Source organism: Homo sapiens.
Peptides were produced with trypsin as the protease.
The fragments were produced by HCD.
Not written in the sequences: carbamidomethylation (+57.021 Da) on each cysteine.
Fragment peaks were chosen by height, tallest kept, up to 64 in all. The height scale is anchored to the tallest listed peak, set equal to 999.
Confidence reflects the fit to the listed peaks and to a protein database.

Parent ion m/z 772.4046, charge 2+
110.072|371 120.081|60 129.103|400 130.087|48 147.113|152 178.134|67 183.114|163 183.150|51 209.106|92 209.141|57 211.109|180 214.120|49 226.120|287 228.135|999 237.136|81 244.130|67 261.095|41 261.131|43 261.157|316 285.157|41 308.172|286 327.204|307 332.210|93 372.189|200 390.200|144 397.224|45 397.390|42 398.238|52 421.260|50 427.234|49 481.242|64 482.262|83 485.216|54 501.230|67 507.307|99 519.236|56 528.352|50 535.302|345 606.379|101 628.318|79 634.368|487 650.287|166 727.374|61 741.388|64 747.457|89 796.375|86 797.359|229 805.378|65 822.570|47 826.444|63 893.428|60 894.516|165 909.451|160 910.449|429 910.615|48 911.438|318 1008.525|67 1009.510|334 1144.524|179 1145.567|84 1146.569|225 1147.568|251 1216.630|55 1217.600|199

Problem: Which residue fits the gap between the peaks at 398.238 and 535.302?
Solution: The difference is 137.064, which corresponds to histidine (H), residue mass 137.059.

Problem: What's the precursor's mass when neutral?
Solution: 1542.795 Da, where the mass equals 2 times (m/z − 1.00728).

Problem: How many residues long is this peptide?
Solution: 13 residues.

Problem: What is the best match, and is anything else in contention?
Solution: LNVAHVLFMQ[Deamidated]ENK
Confidence: high, 99%

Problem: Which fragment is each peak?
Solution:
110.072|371 [imm(H)] 120.081|60 [imm(F)] 129.103|400 [y1-H2O] 130.087|48 [y1-NH3] 147.113|152 [y1] 178.134|67 [n/a] 183.114|163 [n/a] 183.150|51 [n/a] 209.106|92 [internal AH] 209.141|57 [internal HV-CO] 211.109|180 [b2-NH3] 214.120|49 [internal NV] 226.120|287 [n/a] 228.135|999 [b2] 237.136|81 [internal HV] 244.130|67 [y2-NH3] 261.095|41 [n/a] 261.131|43 [n/a] 261.157|316 [y2] 285.157|41 [internal NVA] 308.172|286 [internal VAH] 327.204|307 [b3] 332.210|93 [n/a] 372.189|200 [y3-H2O] 390.200|144 [y3] 397.224|45 [n/a] 397.390|42 [n/a] 398.238|52 [b4] 421.260|50 [internal AHVL] 427.234|49 [n/a] 481.242|64 [n/a] 482.262|83 [n/a] 485.216|54 [n/a] 501.230|67 [y4-H2O] 507.307|99 [a5] 519.236|56 [y4] 528.352|50 [n/a] 535.302|345 [b5] 606.379|101 [a6] 628.318|79 [n/a] 634.368|487 [b6] 650.287|166 [y5] 727.374|61 [n/a] 741.388|64 [n/a] 747.457|89 [b7] 796.375|86 [n/a] 797.359|229 [y6] 805.378|65 [n/a] 822.570|47 [n/a] 826.444|63 [n/a] 893.428|60 [n/a] 894.516|165 [b8] 909.451|160 [n/a] 910.449|429 [y7] 910.615|48 [n/a] 911.438|318 [n/a] 1008.525|67 [b9-NH3] 1009.510|334 [y8] 1144.524|179 [n/a] 1145.567|84 [n/a] 1146.569|225 [y9] 1147.568|251 [y9 M+1] 1216.630|55 [n/a] 1217.600|199 [y10]

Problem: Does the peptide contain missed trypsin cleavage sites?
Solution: Missed cleavages: none.